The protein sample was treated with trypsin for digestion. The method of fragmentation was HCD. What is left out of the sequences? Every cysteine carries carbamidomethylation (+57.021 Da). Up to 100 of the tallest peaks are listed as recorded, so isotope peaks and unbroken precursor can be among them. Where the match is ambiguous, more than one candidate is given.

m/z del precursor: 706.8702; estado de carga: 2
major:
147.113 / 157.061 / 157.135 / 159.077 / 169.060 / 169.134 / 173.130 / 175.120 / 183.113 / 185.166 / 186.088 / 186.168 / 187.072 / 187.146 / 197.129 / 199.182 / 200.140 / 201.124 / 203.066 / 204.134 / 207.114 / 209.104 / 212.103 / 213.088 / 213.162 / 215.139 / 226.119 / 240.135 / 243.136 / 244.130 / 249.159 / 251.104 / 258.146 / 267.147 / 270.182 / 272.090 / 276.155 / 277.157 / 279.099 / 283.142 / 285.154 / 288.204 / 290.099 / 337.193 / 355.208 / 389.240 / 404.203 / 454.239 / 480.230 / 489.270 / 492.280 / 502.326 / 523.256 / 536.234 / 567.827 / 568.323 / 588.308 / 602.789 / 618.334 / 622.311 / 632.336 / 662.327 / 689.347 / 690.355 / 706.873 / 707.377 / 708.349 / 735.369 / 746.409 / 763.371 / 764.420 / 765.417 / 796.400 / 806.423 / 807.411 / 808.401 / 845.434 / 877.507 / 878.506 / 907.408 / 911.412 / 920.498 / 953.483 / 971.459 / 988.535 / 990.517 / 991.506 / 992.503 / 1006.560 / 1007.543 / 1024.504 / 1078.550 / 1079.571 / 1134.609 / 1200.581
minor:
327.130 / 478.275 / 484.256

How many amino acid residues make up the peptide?
11 residues in total.

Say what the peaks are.
147.113 (y1) | 276.155 (y2) | 389.240 (y3) | 502.326 (y4) | 764.420 (y6) | 877.507 (y7) | 1006.560 (y8) | 567.827 (y9 2+) | 279.099 (b2) | 536.234 (b4) | 796.400 (b6) | 911.412 (b7) | 1024.504 (b8) | 258.146 (y2-H2O) | 746.409 (y6-H2O) | 988.535 (y8-H2O) | 251.104 (a2) | 706.873 (precursor 2+) | 489.270 (LFDL internal) | 277.157 (y2 isotope) | 568.323 (y9 2+ isotope) | 765.417 (y6 isotope) | 878.506 (y7 isotope)

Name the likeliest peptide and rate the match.
YDKELFDLLEK
Confidence: 99%
Also possible: n/a

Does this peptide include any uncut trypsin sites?
1 found, after K3.

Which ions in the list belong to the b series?
b2, b4, b6, b7 and b8.